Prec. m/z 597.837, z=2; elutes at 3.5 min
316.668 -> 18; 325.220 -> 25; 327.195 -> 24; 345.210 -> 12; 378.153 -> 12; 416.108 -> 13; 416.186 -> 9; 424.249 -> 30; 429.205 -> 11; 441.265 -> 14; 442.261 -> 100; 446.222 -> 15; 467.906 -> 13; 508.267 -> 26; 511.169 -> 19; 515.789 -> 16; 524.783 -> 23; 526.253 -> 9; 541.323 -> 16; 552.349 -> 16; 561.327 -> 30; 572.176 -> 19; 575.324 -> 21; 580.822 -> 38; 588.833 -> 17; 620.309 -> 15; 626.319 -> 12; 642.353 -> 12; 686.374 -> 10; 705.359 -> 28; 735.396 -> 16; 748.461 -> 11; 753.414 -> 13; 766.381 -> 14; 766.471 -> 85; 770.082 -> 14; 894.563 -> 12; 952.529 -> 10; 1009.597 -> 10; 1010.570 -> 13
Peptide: GQDKPVKPPTK
Assignment confidence: very high, 98%
Could also be: none
PTMs: none | Explained intensity: 52% | Bond coverage: 7 of 10 | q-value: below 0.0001 | Precursor neutral mass: 1193.659 Da | Residues whose order the peaks leave open: G1-Q2, V6-K7, P9-T10
Peak labels: KPV internal = 325.220, y3-H2O+ = 327.195, y3+ = 345.210, y4-H2O+ = 424.249, b4+ = 429.205, y4+ = 442.261, b10-H2O++ = 515.789, b10++ = 524.783, b5+ = 526.253, y5-H2O+ = 552.349, parent-H2O++ = 588.833, b7-H2O+ = 735.396, y7-H2O+ = 748.461, b7+ = 753.414, y7+ = 766.471, y8+ = 894.563, y9+ = 1009.597

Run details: Protease used: trypsin. The peptides were measured on timsTOF Pro.